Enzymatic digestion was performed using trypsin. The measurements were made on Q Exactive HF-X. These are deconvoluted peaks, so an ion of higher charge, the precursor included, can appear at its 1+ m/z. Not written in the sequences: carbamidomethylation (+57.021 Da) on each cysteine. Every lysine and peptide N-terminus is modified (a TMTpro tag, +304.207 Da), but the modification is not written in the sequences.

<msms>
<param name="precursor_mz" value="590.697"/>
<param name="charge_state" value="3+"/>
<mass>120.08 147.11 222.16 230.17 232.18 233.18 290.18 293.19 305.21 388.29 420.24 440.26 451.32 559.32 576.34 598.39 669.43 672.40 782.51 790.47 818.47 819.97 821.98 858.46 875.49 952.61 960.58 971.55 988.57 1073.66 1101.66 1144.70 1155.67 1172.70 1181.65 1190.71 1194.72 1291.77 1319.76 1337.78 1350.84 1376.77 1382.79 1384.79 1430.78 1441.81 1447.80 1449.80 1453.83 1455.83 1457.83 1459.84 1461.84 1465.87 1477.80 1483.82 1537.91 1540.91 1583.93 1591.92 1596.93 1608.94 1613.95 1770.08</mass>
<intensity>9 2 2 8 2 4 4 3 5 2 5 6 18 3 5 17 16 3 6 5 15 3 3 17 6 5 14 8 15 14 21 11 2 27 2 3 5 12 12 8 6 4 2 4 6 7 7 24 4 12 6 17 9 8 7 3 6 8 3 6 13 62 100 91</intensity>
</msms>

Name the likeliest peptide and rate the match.
  DRIEGLLAFK | 99%

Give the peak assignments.
F immonium	120.08
tag ion	305.21
b1	420.24
y1	451.32
b2-NH3	559.32
b2	576.34
y2	598.39
y3	669.43
b3-NH3	672.40
y4	782.51
a4	790.47
b4	818.47
b5-NH3	858.46
b5	875.49
y6	952.61
a6	960.58
b6-NH3	971.55
b6	988.57
a7	1073.66
b7	1101.66
a8	1144.70
b8-NH3	1155.67
b8	1172.70
a9	1291.77
b9	1319.76
y9	1350.84
precursor	1770.08

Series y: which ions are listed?
y1, y2, y3, y4, y6 and y9.